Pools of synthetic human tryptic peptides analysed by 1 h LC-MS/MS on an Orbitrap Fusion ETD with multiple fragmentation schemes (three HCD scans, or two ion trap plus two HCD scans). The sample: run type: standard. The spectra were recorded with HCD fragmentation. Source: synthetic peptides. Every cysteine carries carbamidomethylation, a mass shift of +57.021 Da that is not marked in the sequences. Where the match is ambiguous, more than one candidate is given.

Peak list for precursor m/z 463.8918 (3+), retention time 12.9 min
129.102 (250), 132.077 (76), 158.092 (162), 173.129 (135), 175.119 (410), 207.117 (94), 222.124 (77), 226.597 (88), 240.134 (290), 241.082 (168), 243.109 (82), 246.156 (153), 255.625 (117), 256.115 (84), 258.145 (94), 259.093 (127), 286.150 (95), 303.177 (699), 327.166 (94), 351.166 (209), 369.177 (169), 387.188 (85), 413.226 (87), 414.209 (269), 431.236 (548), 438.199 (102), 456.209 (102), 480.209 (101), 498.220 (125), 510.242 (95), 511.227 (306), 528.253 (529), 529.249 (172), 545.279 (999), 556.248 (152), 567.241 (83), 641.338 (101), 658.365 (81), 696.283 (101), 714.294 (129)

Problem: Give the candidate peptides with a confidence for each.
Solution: EKEEESLNQGAR
Confidence in the match: 0.99

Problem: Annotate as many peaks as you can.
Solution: 158.092 is y1-NH3 | 175.119 is y1 | 240.134 is b2-H2O | 241.082 is internal EE-H2O | 243.109 is internal NQ | 246.156 is y2 | 258.145 is b2 | 259.093 is internal EE | 286.150 is y3-NH3 | 303.177 is y3 | 369.177 is b3-H2O | 387.188 is b3 | 413.226 is y4-H2O | 414.209 is y4-NH3 | 431.236 is y4 | 498.220 is b4-H2O | 528.253 is y5-NH3 | 545.279 is y5 | 641.338 is y6-NH3 | 658.365 is y6 | 714.294 is b6-H2O

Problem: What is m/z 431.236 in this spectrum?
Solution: That's y4 at m/z 431.236, in other words the last 4 residues (QGAR), charge 1+.

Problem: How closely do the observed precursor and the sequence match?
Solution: Taking 463.8917 as the calculated m/z, the error equals +0.3 ppm.

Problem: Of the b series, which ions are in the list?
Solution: b2 and b3.